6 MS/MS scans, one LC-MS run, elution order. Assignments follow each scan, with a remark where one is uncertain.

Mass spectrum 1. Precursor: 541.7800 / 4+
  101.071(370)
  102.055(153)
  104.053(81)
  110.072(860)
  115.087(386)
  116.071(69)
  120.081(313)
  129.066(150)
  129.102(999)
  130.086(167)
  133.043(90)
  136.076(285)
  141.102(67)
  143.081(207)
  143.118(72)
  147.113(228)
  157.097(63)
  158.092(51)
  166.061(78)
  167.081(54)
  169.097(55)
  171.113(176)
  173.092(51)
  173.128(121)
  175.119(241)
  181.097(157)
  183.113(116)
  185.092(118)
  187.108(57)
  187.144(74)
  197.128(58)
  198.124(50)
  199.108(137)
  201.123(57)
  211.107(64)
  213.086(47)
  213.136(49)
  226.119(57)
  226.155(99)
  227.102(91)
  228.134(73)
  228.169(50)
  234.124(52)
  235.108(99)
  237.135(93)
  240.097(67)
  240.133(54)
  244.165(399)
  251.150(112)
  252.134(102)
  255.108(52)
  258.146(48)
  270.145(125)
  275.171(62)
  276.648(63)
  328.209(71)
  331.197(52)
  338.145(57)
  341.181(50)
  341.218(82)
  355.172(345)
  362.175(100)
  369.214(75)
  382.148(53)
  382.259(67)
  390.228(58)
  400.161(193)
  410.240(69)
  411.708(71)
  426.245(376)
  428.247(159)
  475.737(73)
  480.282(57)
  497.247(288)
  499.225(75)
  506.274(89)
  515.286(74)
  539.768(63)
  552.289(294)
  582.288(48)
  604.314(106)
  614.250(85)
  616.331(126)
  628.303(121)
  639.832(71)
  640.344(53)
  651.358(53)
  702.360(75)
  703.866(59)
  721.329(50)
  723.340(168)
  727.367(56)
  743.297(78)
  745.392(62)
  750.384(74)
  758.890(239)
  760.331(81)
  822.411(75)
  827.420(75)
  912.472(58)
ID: AAPTAVHPVRDYAAQTSPSPK - probable, 90%
Annotation: {"147.11": "y(1) +K", "244.17": "y(2) +P", "331.20": "y(3) +S", "428.25": "y(4) +P", "515.29": "y(5) +S", "258.15": "y(5)++", "616.33": "y(6) +T", "758.89": "y(14)++", "827.42": "y(15)++ +H", "912.47": "y(17)++ +AV", "143.08": "b(2) +AA", "240.13": "b(3) +P", "341.18": "b(4) +T", "745.39": "b(8)", "639.83": "b(12)++", "129.10": "y(1)-H2O", "130.09": "y(1)-NH3", "226.16": "y(2)-H2O", "157.10": "y(3)-H2O++", "410.24": "y(4)-H2O", "727.37": "y(7)-NH3", "750.38": "y(14)-NH3++", "702.36": "b(14)-NH3++", "115.09": "a(2)", "252.13": "APT-H2O internal", "270.15": "APT internal", "369.21": "PTAV internal", "506.27": "PTAVH internal", "101.07": "Q immonium", "110.07": "H immonium", "136.08": "Y immonium"}

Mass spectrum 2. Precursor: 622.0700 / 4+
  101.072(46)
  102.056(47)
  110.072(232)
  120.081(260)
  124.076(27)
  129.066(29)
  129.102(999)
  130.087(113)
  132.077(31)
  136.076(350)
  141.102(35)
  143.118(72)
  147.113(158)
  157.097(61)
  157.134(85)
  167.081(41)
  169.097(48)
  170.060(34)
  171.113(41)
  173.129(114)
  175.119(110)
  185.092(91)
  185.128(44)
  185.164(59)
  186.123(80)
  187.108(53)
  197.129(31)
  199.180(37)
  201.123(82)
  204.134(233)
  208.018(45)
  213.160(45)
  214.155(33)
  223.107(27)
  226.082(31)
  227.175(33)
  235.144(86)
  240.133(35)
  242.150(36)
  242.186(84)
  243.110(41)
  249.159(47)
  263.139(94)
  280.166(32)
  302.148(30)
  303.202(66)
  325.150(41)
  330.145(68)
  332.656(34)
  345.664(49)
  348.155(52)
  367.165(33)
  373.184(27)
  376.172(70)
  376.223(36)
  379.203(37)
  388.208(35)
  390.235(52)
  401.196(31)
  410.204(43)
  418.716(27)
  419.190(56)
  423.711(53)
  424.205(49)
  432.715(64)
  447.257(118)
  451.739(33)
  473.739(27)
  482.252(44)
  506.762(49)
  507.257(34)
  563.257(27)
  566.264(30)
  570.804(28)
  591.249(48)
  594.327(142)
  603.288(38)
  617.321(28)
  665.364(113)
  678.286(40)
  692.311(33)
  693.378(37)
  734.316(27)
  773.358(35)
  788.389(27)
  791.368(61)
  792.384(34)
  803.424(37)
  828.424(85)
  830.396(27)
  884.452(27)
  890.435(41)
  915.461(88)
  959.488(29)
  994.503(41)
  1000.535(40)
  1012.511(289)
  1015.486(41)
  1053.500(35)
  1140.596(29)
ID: (ac)-M(ox)EKGEHSIVYLKPSYAFGSVGK - confident, 99%
Annotation: {"147.11": "y(1) +K", "204.13": "y(2) +G", "303.20": "y(3) +V", "390.24": "y(4) +S", "447.26": "y(5) +G", "594.33": "y(6) +F", "665.36": "y(7) +A", "828.42": "y(8) +Y", "915.46": "y(9) +S", "1012.51": "y(10) +P", "506.76": "y(10)++", "1140.60": "y(11) +K", "570.80": "y(11)++", "129.10": "y(1)-H2O", "130.09": "y(1)-NH3", "186.12": "y(2)-H2O", "187.11": "y(2)-NH3", "994.50": "y(10)-H2O", "419.19": "a(3)", "330.15": "PSY-H2O internal", "348.16": "PSY internal", "376.22": "IVY internal", "566.26": "PSYAF internal", "102.06": "E immonium", "110.07": "H immonium", "120.08": "F immonium", "136.08": "Y immonium"}

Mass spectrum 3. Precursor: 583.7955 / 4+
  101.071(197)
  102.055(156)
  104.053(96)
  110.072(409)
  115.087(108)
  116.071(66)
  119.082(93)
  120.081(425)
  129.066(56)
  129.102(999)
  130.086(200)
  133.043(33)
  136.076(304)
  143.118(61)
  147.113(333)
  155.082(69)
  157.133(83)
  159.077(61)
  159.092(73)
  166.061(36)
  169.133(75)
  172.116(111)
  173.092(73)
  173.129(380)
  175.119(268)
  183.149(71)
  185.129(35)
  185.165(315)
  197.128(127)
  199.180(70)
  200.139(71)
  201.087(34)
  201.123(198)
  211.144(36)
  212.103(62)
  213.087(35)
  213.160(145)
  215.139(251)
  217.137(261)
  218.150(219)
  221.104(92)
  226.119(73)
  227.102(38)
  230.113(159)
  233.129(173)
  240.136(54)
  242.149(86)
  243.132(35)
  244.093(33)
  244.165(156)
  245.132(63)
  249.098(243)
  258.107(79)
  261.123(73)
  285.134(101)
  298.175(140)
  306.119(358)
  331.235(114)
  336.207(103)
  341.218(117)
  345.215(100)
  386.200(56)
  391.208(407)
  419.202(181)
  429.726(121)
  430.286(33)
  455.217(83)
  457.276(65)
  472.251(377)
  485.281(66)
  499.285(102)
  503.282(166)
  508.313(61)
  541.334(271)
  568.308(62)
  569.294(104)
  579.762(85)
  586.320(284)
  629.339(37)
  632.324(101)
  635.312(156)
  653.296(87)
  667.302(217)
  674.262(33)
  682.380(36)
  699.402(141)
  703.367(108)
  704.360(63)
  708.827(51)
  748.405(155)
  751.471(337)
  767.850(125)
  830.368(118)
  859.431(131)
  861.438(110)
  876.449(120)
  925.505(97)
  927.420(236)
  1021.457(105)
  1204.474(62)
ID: SLKQEIVTQFHC(cam)SAAEGDIAK - confident, 99%
Annotation: {"147.11": "y(1) +K", "218.15": "y(2) +A", "331.24": "y(3) +I", "503.28": "y(5) +GD", "632.32": "y(6) +E", "703.37": "y(7) +A", "861.44": "y(9) +SA", "1021.46": "y(10) +C(cam)", "579.76": "y(11)++ +H", "653.30": "y(12)++ +F", "767.85": "y(14)++ +TQ", "201.12": "b(2) +SL", "457.28": "b(4) +KQ", "586.32": "b(5) +E", "699.40": "b(6) +I", "129.10": "y(1)-H2O", "130.09": "y(1)-NH3", "200.14": "y(2)-H2O", "568.31": "b(5)-H2O", "569.29": "b(5)-NH3", "682.38": "b(6)-NH3", "173.13": "a(2)", "212.10": "SAA-H2O internal", "230.11": "SAA internal", "258.11": "AEG internal", "386.20": "KQE internal", "499.29": "LKQE internal", "101.07": "Q immonium", "102.06": "E immonium", "110.07": "H immonium", "120.08": "F immonium", "133.04": "C(cam) immonium"}

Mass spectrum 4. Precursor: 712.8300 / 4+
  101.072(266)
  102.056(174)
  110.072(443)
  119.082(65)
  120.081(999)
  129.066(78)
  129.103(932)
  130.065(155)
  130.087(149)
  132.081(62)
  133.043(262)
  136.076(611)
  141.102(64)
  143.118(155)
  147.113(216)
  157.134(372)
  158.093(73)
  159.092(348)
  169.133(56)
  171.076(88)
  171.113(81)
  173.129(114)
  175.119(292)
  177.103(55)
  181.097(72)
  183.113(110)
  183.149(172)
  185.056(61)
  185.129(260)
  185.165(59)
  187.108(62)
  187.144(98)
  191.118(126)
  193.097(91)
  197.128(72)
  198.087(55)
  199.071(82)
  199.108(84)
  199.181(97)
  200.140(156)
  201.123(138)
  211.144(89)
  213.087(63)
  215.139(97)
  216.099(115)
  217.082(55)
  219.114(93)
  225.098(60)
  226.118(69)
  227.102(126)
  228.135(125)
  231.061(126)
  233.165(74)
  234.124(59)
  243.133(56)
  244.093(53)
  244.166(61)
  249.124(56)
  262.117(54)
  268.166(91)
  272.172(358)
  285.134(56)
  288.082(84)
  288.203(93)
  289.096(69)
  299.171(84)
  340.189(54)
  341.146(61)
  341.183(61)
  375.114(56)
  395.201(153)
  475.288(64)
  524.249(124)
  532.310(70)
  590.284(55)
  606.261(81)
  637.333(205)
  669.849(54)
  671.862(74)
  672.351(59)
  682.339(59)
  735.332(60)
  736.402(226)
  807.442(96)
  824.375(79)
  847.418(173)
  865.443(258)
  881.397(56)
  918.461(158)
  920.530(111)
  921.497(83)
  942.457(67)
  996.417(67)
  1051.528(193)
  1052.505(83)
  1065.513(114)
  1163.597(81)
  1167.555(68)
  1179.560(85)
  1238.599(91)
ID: GYFHTFAGDTC(cam)QVALNFANEEEAKK with an M+1 precursor - likely, 70%; alternatively GYFHTFAGDTC(cam)Q(deam)VALNFANEEEAKK - unlikely, 20%
The 1 Da shift has two readings: isotope or deamidation.
Annotation for the first candidate: {"147.11": "y(1) +K", "475.29": "y(4) +EAK", "847.42": "y(7) +NEE", "918.46": "y(8) +A", "1065.51": "y(9) +F", "1179.56": "y(10) +N", "590.28": "y(10)++", "682.34": "y(12)++ +AL", "606.26": "b(5)", "824.38": "b(7) +FA", "881.40": "b(8) +G", "996.42": "b(9) +D", "129.10": "y(1)-H2O", "130.09": "y(1)-NH3", "524.25": "y(9)-H2O++", "735.33": "b(6)-H2O", "193.10": "a(2)", "244.09": "AGD internal", "299.17": "QVA internal", "101.07": "Q immonium", "102.06": "E immonium", "110.07": "H immonium", "120.08": "F immonium", "133.04": "C(cam) immonium", "136.08": "Y immonium"}

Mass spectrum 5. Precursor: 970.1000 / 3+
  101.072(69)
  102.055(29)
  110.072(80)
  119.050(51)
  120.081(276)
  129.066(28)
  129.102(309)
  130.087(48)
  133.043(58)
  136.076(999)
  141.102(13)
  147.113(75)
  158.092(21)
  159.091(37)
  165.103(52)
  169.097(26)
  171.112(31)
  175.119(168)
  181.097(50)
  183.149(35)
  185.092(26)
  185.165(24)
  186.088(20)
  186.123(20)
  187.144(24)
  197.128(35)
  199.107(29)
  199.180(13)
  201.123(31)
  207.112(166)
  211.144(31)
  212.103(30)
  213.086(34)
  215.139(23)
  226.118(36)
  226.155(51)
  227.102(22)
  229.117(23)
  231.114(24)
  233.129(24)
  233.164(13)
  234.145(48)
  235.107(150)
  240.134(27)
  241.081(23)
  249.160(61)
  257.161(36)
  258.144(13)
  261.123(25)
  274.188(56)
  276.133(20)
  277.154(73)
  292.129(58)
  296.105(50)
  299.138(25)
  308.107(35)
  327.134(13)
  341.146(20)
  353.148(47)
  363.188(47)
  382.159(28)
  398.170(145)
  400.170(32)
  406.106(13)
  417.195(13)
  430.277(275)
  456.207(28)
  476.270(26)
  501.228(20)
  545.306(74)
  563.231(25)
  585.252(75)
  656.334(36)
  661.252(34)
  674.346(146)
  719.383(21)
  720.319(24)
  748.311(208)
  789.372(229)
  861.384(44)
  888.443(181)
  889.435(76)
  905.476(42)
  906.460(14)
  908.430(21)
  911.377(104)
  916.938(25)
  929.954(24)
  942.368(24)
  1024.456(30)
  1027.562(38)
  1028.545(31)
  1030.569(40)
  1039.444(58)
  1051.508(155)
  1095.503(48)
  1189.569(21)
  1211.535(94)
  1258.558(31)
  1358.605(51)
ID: AYYLPKDDEYYQFC(cam)YVDEDGVVR with an M+1 precursor - probable, 90%
Annotation: {"175.12": "y(1) +R", "274.19": "y(2) +V", "430.28": "y(4) +GV", "545.31": "y(5) +D", "674.35": "y(6) +E", "789.37": "y(7) +D", "888.44": "y(8) +V", "1051.51": "y(9) +Y", "1211.54": "y(10) +C(cam)", "1358.61": "y(11) +F", "235.11": "b(2) +AY", "398.17": "b(3) +Y", "1095.50": "b(9)", "1258.56": "b(10) +Y", "158.09": "y(1)-NH3", "257.16": "y(2)-NH3", "656.33": "y(6)-H2O", "719.38": "b(6)-NH3", "207.11": "a(2)", "183.15": "LP-CO internal", "211.14": "LP internal", "226.16": "PK internal", "249.16": "YL-CO internal", "276.13": "QF internal", "277.15": "YL internal", "292.13": "YQ internal", "299.14": "YY-CO internal", "308.11": "FC(cam) internal", "327.13": "YY internal", "456.21": "PKDD internal", "585.25": "PKDDE internal", "748.31": "PKDDEY internal", "101.07": "Q immonium", "102.06": "E immonium", "120.08": "F immonium", "133.04": "C(cam) immonium", "136.08": "Y immonium"}

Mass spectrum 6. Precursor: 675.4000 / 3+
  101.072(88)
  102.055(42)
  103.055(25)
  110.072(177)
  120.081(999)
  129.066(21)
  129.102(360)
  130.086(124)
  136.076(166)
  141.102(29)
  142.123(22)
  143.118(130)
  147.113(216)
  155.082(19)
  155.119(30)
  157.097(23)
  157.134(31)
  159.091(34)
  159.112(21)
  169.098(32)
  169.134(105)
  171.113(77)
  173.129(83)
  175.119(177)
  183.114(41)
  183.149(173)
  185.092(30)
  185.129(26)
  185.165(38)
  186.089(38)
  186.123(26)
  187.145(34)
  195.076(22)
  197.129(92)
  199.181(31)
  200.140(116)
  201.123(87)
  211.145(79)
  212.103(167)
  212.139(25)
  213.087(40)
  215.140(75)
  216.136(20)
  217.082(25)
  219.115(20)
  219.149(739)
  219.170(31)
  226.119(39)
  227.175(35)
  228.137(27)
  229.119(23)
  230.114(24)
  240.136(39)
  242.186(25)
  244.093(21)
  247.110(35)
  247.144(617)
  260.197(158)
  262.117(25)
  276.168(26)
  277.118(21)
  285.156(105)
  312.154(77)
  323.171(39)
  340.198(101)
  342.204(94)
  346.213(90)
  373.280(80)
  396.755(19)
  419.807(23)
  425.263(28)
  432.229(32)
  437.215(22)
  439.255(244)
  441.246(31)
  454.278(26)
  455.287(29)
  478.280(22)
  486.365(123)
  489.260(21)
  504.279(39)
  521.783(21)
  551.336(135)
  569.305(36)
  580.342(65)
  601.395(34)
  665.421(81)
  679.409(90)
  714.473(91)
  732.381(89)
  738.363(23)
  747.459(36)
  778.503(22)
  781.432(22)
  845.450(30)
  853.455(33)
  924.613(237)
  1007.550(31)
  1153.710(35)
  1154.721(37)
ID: VFVANPN(deam)KTQPILDILLK - possible, 50%; alternatively VFVANPNKTQ(deam)PILDILLK - unlikely, 25%; alternatively VFVAN(deam)PNKTQPILDILLK - unlikely, 20%
The site of the modification is ambiguous.
Annotation for the first candidate: {"147.11": "y(1) +K", "260.20": "y(2) +L", "373.28": "y(3) +L", "187.15": "y(3)++", "486.37": "y(4) +I", "601.40": "y(5) +D", "714.47": "y(6) +L", "924.61": "y(8) +PI", "1153.71": "y(10) +TQ", "247.14": "b(2) +VF", "346.21": "b(3) +V", "129.10": "y(1)-H2O", "130.09": "y(1)-NH3", "242.19": "y(2)-H2O", "853.46": "b(8)-H2O", "219.15": "a(2)", "143.12": "VA-CO internal", "171.11": "VA internal", "183.15": "PI-CO internal", "185.09": "PN(deam)-CO internal", "186.09": "AN internal", "199.18": "IL-CO internal", "201.12": "LD-CO internal", "211.15": "PI internal", "212.10": "NP internal", "213.09": "PN(deam) internal", "226.12": "QP internal", "227.18": "IL internal", "229.12": "LD internal", "230.11": "TQ internal", "285.16": "VAN internal", "342.20": "ILD internal", "439.26": "PILD internal", "455.29": "ILDI internal", "665.42": "PILDIL internal", "101.07": "Q immonium", "120.08": "F immonium", "1154.72": "y(10) 13C"}

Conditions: The material is from Homo sapiens. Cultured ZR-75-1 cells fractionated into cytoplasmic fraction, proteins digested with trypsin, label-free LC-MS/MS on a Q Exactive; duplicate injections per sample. Recorded for this sample: strain: ZR-75-1; material: cultured breast cancer cells; health: breast carcinoma cell line; method: label-free LC-MS/MS, Q Exactive. The protease here was trypsin. Fragmentation = HCD.